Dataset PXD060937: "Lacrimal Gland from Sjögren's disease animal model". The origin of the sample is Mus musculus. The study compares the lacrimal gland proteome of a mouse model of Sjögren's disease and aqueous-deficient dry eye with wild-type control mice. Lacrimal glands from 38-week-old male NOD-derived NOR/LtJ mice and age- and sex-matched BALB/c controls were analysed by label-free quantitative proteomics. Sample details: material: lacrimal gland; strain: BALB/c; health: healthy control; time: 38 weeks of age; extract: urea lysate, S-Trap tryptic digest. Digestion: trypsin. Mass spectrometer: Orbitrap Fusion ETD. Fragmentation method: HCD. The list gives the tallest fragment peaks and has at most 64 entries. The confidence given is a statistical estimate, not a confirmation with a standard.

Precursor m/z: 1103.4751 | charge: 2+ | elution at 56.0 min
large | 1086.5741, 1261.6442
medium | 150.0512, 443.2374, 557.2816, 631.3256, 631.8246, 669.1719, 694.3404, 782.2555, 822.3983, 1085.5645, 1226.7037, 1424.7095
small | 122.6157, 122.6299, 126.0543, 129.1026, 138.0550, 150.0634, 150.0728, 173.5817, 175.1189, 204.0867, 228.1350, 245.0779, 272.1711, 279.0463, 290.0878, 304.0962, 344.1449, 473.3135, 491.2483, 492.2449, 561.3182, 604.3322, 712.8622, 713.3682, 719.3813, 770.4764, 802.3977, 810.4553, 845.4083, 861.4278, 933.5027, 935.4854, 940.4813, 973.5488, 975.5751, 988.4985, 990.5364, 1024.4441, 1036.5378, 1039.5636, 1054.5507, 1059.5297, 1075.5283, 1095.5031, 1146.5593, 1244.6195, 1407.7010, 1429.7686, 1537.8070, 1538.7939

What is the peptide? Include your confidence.
DMGSC(mmts)EIYPQTIQHNPNGR
Certainty: very strong
Alternative assignments: none in contention

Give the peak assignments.
175.1189 = y1; 279.0463 = int C(mmts)E; 304.0962 = b3; 443.2374 = y4; 557.2816 = y5; 631.3256 = y11++; 631.8246 = y11++ 13C; 669.1719 = b6; 694.3404 = y6; 712.8622 = y12++; 713.3682 = y12++ 13C; 782.2555 = b7; 822.3983 = y7; 935.4854 = y8; 1036.5378 = y9; 1244.6195 = y11-NH3; 1261.6442 = y11; 1424.7095 = y12; 1537.8070 = y13